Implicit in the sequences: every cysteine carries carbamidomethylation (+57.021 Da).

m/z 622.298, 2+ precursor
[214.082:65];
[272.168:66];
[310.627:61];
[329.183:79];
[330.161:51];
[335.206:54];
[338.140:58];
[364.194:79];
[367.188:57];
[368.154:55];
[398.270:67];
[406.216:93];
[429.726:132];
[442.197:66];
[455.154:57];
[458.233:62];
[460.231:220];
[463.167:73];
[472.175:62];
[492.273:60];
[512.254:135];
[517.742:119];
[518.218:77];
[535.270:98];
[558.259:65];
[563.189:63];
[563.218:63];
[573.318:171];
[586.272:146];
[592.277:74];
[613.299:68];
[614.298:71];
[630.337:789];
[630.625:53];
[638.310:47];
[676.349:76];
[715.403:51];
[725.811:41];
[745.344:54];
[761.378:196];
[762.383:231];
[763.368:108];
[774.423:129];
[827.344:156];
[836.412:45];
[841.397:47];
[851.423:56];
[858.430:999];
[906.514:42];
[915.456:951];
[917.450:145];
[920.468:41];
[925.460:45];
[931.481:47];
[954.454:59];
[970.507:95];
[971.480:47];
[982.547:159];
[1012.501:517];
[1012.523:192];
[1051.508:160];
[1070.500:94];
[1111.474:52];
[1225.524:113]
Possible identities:
1. SSGPGPMGLMGPR: near certain, 99%
Modifications: none | Explained intensity: 52% | Protein: Collagen alpha-2(I) chain (Col1a2, Q01149) | Position in protein: 93-105 | Protein's organism: Mus musculus
Fragment assignments: y2 (272.168) | y4 (460.231) | y5 (573.318) | y6 (630.337) | y7 (761.378) | y8 (858.430) | y8^2 (429.726) | y9 (915.456) | y9^2 (458.233) | y10 (1012.501) | y11^2 (535.270) | y8-17 (841.397) | b3-18 (214.082) | b5-18 (368.154) | p-18^2 (613.299)

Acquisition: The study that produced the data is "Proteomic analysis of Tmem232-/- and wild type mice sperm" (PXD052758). organism=Mus musculus. Sample conditions: material: sperm from caudal epididymis; time: 8 weeks old; multiplexed genotypes: Tmem232 knockout and wild type. The digestion used trypsin. The peptides were measured on timsTOF Pro. The peak lists were processed by MaxQuant, which moves fragments of known charge to their 1+ m/z.